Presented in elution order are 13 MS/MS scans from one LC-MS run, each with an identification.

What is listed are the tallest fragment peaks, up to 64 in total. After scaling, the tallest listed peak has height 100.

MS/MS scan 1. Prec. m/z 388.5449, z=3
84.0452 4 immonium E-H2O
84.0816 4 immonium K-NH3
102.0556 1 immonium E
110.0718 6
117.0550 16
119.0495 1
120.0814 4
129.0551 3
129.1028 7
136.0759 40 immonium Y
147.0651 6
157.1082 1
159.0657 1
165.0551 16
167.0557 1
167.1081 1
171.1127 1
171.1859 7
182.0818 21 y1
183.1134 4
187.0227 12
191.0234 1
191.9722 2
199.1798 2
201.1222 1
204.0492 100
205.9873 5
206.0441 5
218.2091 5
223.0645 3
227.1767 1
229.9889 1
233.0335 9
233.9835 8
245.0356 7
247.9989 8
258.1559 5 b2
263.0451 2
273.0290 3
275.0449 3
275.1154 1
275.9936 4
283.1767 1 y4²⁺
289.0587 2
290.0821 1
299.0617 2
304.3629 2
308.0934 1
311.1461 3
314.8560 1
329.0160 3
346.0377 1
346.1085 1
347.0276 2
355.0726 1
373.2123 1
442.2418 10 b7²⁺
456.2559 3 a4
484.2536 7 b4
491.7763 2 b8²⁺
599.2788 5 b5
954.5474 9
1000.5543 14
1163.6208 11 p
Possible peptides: {"RTPEDRKVY": "near certain"}
Molecular formula: C50H82N16O16
Explained intensity: 27%
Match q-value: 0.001

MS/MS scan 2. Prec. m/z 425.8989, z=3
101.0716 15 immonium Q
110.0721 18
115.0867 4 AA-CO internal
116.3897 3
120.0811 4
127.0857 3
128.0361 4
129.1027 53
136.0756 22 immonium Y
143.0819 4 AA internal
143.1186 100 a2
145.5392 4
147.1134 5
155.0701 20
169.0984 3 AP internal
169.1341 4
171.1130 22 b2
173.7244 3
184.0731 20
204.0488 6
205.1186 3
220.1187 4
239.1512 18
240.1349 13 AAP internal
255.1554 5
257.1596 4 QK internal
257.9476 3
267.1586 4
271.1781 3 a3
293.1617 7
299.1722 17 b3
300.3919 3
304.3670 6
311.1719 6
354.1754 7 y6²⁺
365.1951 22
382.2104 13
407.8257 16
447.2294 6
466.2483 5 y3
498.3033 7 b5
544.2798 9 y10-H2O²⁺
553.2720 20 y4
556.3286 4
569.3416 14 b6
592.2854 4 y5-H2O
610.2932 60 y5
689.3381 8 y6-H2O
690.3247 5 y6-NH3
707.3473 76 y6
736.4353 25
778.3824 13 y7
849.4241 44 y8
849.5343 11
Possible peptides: {"AVQKAAPGSQRY": "near certain"}
Molecular formula: C55H90N18O17
Explained intensity: 61%
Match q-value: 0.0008

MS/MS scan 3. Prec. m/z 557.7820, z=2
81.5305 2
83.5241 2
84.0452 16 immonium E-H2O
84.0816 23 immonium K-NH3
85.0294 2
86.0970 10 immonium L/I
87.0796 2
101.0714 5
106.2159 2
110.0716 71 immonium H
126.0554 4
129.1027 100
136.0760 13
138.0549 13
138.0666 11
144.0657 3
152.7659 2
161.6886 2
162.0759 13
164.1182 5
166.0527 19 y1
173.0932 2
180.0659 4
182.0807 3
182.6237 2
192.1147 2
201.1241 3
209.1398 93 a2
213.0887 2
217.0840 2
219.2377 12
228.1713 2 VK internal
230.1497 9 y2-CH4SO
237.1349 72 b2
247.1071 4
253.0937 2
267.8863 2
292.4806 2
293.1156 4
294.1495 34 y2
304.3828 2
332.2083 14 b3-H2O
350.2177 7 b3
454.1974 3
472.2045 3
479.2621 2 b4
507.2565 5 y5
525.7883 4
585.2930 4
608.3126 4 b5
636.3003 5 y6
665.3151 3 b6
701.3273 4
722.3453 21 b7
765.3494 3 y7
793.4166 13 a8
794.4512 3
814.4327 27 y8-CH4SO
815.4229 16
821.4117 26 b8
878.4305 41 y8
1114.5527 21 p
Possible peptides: {"HVIEEGGVKM[+15.9949]": "near certain"}
Molecular formula: C47H79N13O16S
Explained intensity: 67%
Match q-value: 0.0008

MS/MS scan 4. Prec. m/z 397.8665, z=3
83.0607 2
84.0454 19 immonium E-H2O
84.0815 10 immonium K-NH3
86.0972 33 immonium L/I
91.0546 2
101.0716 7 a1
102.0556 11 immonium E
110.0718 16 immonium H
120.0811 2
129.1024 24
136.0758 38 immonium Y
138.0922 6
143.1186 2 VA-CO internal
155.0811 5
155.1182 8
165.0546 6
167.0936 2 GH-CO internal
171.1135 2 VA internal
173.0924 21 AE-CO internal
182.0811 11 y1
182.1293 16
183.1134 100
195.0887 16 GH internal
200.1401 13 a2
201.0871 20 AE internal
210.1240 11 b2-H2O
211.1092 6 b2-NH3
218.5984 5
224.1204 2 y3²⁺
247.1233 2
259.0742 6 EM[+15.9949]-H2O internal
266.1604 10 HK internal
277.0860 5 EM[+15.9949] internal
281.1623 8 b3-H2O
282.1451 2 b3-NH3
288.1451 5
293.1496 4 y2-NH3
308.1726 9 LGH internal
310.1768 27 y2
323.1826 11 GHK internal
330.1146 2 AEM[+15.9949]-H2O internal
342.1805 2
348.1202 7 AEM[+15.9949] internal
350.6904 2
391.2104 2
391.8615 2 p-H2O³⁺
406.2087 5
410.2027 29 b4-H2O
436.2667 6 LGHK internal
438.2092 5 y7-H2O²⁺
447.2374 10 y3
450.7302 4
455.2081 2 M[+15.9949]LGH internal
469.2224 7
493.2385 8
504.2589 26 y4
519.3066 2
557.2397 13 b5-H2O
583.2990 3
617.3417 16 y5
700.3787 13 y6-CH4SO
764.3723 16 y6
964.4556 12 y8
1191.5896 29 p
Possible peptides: {"QVAEM[+15.9949]LGHKY": "near certain"}
Molecular formula: C52H82N14O16S
Explained intensity: 70%
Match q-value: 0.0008

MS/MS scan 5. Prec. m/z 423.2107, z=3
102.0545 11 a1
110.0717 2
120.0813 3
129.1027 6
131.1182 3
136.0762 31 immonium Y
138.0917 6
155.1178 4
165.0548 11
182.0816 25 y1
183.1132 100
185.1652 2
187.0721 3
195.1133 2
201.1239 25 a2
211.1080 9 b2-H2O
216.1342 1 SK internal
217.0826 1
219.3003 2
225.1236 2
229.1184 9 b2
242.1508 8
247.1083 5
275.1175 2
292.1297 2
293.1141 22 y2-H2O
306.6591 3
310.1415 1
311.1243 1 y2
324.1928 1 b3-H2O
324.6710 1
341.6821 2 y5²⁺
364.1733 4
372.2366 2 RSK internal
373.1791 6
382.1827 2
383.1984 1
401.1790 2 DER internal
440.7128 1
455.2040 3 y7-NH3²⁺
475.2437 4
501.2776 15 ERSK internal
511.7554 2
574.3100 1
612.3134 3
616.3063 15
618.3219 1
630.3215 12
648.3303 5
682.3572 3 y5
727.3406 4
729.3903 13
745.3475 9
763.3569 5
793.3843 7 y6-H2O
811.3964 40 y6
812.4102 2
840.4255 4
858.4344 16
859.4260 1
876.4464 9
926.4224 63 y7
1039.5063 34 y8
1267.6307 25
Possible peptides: {"EVLDERSKEY": "near certain"}
Molecular formula: C54H86N14O21
Explained intensity: 49%
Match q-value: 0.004

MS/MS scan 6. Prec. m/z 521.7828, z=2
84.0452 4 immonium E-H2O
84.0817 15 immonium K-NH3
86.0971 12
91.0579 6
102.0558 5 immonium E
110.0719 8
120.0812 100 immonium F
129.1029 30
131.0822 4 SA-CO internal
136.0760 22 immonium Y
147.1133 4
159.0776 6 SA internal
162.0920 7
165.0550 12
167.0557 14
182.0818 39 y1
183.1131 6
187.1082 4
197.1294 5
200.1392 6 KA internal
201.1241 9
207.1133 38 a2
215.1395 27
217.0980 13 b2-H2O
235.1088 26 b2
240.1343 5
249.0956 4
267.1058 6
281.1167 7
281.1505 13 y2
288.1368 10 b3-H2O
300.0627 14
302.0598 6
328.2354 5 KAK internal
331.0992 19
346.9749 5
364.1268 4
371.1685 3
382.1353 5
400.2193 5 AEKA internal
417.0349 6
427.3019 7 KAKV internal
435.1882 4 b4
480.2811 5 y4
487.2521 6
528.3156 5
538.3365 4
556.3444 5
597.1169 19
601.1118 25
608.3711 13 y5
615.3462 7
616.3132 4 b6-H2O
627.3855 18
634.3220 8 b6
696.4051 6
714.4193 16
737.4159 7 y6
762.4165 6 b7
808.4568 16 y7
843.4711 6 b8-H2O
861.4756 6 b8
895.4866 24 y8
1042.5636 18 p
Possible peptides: {"FSAEKAKVY": "near certain"}
Molecular formula: C49H75N11O14
Explained intensity: 56%
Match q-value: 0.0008

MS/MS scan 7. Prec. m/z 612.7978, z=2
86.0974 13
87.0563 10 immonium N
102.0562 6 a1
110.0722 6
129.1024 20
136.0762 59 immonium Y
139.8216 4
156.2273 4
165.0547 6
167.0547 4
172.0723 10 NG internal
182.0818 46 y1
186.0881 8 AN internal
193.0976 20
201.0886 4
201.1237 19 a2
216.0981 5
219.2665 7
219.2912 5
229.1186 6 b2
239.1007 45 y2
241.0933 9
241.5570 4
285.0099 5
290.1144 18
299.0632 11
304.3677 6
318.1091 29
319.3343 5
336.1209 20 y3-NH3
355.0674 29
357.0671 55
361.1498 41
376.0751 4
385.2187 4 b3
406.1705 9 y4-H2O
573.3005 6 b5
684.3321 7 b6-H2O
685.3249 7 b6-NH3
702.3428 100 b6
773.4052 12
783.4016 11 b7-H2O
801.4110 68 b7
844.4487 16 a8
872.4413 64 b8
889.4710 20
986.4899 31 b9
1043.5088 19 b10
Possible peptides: {"EVRSTEVANGY": "near certain"}
Molecular formula: C51H81N15O20
Explained intensity: 62%
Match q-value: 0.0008

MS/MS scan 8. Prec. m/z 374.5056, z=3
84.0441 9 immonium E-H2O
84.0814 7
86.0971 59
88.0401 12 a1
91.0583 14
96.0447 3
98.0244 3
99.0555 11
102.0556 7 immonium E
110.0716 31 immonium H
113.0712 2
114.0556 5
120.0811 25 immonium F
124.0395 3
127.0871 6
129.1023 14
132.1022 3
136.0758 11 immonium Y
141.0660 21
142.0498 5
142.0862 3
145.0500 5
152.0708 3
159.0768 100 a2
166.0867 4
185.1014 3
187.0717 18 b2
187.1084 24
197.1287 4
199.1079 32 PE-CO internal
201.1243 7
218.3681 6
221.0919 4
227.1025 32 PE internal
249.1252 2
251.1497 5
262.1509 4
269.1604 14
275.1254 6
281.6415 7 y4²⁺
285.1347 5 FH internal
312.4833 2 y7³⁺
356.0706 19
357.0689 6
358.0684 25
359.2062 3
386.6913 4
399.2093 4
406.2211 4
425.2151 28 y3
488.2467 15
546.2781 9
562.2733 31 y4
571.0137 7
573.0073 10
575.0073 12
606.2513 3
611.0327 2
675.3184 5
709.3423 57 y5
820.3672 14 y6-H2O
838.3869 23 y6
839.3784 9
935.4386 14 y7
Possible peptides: {"DAPEFHSRY": "near certain"}
Molecular formula: C50H68N14O16
Explained intensity: 54%
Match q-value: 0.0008

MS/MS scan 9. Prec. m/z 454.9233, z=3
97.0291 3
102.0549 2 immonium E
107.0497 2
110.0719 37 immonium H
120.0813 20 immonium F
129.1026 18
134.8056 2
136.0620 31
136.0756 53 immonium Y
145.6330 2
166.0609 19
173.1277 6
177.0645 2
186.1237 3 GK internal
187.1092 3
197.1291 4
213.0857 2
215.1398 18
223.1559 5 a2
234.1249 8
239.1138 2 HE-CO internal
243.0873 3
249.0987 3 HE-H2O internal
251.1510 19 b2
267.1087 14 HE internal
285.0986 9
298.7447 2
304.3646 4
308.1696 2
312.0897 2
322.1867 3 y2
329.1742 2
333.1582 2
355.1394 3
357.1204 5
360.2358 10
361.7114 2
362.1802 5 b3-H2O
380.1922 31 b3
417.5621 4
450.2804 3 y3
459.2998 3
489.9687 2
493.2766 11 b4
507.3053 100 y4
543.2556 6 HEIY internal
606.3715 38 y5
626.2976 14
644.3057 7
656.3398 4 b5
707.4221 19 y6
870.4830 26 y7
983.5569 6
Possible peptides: {"IHEIYTVGKRF": "near certain"}
Molecular formula: C64H99N17O16
Explained intensity: 67%
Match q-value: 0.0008

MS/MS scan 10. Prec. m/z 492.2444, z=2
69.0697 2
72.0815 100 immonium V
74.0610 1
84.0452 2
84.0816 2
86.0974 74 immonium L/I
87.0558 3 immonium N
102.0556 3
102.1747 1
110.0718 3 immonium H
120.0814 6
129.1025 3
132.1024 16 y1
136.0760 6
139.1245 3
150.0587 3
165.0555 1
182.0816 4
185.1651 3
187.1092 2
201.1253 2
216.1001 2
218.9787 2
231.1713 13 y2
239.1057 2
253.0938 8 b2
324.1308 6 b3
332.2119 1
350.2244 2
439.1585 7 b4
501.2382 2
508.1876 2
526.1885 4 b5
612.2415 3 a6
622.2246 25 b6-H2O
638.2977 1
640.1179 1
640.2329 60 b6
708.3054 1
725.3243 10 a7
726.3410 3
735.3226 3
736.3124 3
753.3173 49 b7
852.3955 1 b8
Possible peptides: {"DHADSNIVI": "near certain"}
Molecular formula: C41H66N12O16
Explained intensity: 85%
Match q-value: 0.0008

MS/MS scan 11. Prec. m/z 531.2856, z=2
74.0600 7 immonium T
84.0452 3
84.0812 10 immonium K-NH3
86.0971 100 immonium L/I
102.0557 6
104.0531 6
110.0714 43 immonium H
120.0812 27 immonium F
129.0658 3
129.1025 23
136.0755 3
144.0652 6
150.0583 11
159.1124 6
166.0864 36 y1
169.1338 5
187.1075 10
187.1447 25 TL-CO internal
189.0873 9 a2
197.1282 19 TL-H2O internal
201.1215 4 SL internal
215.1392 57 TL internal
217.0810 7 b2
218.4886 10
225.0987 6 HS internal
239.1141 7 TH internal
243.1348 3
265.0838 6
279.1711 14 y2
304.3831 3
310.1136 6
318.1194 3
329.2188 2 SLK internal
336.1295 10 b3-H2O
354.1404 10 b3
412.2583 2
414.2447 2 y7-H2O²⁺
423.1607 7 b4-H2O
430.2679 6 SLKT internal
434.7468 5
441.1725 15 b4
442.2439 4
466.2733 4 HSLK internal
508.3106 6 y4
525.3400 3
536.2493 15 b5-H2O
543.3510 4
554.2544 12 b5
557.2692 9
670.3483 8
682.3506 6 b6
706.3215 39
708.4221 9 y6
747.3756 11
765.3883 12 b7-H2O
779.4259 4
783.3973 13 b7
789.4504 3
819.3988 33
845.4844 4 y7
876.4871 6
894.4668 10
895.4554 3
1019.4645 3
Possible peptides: {"DTHSLKTLF": "near certain"}
Molecular formula: C48H76N12O15
Explained intensity: 66%
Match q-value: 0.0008

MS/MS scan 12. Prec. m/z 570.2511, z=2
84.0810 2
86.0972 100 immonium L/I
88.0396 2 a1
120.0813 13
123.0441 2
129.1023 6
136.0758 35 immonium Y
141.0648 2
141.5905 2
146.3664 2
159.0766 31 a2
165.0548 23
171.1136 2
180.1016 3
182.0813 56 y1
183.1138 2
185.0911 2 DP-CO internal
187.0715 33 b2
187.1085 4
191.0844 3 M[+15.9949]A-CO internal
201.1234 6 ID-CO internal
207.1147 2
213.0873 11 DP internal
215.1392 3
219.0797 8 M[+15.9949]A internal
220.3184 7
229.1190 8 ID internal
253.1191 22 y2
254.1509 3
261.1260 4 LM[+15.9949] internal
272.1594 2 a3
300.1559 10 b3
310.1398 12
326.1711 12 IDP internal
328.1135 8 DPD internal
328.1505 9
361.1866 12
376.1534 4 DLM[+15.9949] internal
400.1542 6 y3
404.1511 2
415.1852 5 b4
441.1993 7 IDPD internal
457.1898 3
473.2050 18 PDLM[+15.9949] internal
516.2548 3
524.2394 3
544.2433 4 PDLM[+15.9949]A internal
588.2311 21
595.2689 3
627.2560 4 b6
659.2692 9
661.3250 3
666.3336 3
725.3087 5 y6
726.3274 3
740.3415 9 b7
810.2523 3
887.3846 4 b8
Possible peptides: {"DAIDPDLM[+15.9949]AY": "near certain"}
Molecular formula: C49H74N10O19S
Explained intensity: 72%
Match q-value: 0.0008

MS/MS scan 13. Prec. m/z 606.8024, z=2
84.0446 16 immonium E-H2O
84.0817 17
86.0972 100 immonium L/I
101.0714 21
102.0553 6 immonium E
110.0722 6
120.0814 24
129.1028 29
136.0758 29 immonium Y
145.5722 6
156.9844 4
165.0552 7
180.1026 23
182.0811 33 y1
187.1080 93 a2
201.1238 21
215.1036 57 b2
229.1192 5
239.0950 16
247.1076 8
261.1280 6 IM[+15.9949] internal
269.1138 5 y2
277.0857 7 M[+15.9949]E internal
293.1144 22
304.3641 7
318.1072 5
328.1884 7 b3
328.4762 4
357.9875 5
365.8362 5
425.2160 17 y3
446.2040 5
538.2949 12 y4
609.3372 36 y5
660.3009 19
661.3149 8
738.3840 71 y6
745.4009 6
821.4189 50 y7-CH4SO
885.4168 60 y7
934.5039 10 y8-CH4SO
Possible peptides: {"DVIM[+15.9949]EALRSY": "near certain"}
Molecular formula: C52H85N13O18S
Explained intensity: 69%
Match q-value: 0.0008

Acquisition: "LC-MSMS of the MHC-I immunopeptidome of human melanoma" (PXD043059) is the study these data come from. Species: Homo sapiens. Sample details: extract: MHC class I immunoprecipitated peptides. No protease step here; the peptides were measured undigested. MS/MS acquired on orbitrap.